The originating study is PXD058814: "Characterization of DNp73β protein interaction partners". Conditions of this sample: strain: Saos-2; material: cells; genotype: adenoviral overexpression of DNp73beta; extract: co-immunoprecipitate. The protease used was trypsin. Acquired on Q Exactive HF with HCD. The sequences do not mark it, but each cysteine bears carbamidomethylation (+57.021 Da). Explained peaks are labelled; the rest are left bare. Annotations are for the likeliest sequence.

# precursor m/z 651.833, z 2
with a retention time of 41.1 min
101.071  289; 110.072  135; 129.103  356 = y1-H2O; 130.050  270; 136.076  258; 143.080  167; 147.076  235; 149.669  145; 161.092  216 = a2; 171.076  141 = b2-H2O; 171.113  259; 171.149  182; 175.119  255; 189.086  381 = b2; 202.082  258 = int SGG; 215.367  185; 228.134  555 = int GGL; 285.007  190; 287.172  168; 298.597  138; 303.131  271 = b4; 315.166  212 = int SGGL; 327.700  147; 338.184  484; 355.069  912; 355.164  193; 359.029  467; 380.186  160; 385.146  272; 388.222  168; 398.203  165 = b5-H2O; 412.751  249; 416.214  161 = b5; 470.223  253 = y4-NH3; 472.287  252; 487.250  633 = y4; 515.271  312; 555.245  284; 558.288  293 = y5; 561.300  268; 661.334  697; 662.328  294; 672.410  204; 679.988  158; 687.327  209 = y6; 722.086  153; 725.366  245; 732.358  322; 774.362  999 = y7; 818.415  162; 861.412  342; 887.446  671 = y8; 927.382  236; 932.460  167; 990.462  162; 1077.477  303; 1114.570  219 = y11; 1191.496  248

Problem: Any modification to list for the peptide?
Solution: No, none to report.

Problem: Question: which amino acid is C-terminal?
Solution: Lysine (K).

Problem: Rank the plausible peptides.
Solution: TSGGLLSEAPNEK (almost certain)